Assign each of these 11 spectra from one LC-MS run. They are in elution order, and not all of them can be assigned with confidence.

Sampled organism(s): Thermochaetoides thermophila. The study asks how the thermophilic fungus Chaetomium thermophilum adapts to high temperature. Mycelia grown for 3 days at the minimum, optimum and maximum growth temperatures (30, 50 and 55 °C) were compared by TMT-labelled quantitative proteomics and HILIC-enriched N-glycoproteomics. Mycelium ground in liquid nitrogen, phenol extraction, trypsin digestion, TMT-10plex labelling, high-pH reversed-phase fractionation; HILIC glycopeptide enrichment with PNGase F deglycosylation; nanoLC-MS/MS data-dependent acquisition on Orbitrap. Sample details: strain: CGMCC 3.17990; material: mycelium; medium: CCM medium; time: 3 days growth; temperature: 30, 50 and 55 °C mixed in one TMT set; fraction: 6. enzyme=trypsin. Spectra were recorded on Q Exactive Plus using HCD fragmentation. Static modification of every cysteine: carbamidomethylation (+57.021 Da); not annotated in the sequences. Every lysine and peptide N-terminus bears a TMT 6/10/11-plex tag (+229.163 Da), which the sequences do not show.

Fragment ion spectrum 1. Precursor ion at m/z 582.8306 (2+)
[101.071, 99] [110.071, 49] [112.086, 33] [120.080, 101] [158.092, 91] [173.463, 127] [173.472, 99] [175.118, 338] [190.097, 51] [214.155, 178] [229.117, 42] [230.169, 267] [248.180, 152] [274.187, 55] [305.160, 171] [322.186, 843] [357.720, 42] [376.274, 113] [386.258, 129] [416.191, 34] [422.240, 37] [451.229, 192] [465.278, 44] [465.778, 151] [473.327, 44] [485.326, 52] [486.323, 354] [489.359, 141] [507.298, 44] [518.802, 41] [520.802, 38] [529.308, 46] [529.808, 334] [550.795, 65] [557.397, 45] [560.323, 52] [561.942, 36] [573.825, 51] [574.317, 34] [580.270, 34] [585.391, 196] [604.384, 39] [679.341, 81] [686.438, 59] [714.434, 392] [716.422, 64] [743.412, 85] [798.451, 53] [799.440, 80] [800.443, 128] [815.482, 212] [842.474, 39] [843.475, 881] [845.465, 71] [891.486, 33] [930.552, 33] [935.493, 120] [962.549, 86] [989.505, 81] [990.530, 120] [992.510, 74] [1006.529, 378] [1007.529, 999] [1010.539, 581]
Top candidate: ELLEEFR
Confidence: low, 40%
Measured neutral mass: 1163.647 Da
Peak annotations:
112.086  imm. R-NH3
120.080  imm. F
158.092  y(1)-NH3
175.118  y(1)
230.169  cleaved tag
305.160  y(2)-NH3
322.186  y(2)
451.229  y(3)
573.825  prec-H2O^2
574.317  prec-NH3^2
580.270  y(4)
990.530  b(6)

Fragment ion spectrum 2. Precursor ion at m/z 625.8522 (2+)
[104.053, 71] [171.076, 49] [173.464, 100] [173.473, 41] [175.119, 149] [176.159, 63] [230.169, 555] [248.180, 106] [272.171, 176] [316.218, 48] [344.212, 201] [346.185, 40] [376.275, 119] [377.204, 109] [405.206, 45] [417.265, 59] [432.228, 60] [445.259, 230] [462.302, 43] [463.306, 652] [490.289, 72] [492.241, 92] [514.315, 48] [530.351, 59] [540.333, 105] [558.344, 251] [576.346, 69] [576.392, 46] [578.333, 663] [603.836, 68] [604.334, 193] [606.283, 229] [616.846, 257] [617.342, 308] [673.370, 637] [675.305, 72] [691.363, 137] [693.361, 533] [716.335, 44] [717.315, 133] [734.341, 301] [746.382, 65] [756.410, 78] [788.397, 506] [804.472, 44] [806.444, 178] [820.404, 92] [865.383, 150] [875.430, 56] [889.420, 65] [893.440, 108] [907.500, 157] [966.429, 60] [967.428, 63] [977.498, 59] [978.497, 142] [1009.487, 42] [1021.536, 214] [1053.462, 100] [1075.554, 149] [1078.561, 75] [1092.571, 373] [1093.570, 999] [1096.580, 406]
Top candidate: unidentified
Measured neutral mass: 1249.690 Da

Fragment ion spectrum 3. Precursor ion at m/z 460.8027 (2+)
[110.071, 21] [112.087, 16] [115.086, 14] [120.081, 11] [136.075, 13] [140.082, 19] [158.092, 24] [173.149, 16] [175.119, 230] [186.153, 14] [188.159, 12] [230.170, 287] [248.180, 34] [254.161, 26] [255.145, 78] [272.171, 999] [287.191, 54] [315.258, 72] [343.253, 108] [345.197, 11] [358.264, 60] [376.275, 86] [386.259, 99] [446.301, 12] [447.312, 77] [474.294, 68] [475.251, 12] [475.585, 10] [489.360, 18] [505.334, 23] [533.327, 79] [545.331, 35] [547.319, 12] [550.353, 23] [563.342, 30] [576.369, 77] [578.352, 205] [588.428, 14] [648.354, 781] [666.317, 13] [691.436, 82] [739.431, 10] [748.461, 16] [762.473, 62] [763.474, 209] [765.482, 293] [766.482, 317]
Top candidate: not identified
Measured neutral mass: 919.591 Da

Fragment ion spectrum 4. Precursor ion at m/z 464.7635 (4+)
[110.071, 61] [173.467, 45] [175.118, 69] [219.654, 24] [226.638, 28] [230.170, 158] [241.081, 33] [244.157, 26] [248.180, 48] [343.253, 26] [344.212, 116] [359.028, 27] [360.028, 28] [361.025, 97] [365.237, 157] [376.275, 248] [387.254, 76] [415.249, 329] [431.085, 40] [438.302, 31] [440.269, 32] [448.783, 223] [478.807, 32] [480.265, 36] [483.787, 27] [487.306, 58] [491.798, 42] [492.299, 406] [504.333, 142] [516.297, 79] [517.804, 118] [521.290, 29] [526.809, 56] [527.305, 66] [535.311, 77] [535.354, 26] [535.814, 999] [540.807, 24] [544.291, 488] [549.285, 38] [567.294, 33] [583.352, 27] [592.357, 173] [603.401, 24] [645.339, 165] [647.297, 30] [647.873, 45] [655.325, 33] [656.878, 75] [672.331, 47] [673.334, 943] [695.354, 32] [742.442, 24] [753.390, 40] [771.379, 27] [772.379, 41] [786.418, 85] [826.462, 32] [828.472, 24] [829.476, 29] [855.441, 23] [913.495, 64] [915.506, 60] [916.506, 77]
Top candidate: no confident match
Measured neutral mass: 1855.025 Da

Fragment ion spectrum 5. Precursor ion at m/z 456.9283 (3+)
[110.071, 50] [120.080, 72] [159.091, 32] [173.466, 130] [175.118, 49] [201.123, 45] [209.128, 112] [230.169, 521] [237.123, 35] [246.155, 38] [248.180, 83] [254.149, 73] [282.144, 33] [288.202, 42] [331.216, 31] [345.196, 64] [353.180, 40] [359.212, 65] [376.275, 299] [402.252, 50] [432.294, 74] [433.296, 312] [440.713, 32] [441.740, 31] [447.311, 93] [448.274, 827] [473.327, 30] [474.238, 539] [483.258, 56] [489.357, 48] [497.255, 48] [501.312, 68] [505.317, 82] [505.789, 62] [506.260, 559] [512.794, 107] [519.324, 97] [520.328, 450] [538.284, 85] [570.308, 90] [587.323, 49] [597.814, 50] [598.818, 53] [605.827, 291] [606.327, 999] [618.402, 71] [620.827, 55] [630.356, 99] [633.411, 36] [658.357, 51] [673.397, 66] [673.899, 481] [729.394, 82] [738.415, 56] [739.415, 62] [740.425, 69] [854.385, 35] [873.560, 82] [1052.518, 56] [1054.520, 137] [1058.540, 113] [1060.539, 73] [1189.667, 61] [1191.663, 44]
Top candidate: EDPPPDIK
Confidence: very low, 25%
Measured neutral mass: 1367.763 Da
Peak annotations:
230.169  cleaved tag
331.216  a(1)
359.212  b(1)
376.275  y(1)
448.274  y(6)^2
474.238  b(2)
489.357  y(2)
505.789  y(7)^2

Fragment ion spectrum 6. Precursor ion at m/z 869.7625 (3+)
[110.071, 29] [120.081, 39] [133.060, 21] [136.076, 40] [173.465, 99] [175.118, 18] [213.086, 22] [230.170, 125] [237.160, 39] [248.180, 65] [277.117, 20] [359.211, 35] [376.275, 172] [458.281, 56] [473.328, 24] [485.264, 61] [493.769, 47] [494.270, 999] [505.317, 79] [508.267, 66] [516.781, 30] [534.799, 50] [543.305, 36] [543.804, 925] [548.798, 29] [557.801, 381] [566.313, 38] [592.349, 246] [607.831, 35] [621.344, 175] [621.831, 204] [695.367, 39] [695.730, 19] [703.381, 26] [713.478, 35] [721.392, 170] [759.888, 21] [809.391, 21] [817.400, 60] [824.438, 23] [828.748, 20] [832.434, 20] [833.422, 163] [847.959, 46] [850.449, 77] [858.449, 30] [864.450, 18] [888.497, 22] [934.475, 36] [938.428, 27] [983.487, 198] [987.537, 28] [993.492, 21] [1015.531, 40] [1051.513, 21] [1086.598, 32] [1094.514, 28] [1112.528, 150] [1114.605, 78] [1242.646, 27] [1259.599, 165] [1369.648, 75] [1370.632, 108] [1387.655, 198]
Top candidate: unidentified
Measured neutral mass: 2606.266 Da

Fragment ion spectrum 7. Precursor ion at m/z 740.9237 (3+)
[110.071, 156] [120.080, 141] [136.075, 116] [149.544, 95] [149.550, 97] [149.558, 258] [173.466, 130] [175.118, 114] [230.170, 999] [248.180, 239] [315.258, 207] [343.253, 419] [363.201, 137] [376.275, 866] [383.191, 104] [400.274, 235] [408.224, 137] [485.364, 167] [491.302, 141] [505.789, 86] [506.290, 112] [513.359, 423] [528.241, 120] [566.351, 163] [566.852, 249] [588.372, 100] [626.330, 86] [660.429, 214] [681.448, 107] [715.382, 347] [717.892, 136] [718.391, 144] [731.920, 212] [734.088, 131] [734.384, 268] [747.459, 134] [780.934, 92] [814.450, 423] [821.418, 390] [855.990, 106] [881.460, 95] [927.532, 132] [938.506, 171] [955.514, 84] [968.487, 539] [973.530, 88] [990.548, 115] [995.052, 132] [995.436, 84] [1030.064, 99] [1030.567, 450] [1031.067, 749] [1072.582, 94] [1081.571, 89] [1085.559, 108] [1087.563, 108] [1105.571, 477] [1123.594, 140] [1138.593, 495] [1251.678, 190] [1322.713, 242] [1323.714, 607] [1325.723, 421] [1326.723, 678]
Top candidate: no confident match
Measured neutral mass: 2219.749 Da

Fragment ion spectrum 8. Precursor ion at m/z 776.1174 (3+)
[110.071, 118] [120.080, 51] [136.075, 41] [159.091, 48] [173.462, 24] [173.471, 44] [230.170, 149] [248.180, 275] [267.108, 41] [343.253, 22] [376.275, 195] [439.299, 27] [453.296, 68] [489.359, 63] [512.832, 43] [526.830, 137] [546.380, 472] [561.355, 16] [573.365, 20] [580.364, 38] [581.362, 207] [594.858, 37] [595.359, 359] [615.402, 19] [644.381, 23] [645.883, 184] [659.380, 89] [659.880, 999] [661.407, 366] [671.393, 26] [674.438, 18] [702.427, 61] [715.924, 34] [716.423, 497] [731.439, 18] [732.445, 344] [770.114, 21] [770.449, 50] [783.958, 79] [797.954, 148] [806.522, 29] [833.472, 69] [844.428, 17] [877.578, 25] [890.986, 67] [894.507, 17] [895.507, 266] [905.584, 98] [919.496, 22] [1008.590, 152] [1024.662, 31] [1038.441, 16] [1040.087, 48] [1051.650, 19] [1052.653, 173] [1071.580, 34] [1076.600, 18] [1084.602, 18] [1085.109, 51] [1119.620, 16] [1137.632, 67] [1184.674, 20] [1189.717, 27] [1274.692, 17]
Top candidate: no reliable match
Measured neutral mass: 2325.330 Da

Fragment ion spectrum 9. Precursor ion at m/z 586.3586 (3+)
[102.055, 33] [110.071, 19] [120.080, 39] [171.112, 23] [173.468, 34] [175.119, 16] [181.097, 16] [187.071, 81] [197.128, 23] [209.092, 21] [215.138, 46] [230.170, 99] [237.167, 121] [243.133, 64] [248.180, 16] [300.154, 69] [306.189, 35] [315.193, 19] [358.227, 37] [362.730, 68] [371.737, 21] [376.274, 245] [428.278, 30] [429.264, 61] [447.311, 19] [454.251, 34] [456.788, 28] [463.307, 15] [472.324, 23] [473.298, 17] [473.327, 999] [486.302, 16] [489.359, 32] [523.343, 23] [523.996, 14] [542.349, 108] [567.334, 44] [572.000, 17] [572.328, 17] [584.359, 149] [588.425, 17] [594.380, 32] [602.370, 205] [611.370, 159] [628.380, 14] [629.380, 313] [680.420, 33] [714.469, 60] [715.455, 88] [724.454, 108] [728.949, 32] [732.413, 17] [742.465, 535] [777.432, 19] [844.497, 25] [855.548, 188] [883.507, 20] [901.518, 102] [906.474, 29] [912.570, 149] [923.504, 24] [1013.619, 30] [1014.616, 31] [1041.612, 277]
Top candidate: unassigned
Measured neutral mass: 1756.054 Da
Some peaks fit a peptide that may have been co-isolated: QALSLIGEIEPK/3 at m/z 586.02, with y(1) 376.274, b(2) 429.264, y(2) 473.327, b(3) 542.349, y(3) 602.370, b(4) 629.380, y(4) 715.455, b(5) 742.465, y(5) 844.497, b(6) 855.548, y(6) 901.518, b(7) 912.570, b(8) 1041.612

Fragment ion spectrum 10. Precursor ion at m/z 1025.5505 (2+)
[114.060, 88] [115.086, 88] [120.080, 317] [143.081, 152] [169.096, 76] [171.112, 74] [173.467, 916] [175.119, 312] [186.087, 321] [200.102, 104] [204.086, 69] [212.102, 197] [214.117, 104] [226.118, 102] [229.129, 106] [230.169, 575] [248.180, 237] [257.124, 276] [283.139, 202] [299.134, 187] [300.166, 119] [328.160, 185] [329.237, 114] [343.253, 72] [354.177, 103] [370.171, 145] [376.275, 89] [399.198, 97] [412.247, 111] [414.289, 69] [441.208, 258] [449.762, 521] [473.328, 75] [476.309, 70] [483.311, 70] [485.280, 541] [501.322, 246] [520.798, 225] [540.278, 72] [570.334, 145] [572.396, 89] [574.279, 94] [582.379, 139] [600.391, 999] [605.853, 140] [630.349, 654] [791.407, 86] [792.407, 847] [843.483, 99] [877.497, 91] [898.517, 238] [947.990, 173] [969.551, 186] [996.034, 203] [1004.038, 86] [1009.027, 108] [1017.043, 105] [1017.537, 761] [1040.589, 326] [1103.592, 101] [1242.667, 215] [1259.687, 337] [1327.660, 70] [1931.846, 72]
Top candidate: no reliable match
Measured neutral mass: 2049.086 Da

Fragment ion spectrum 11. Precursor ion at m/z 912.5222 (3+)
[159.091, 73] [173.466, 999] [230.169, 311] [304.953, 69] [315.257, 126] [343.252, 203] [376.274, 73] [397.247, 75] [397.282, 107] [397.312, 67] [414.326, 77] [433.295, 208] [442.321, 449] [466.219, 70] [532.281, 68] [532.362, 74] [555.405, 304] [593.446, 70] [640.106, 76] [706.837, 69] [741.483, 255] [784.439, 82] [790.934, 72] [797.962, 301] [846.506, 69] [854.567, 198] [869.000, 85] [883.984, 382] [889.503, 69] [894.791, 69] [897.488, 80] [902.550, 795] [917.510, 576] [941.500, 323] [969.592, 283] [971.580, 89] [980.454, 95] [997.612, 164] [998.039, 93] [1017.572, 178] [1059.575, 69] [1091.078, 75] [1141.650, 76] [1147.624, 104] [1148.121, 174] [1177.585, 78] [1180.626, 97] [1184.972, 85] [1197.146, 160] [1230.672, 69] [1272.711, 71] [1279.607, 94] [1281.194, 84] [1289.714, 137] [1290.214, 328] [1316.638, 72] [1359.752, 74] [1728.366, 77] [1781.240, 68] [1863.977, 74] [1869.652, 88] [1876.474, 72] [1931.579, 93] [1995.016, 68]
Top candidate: unknown
Measured neutral mass: 2734.545 Da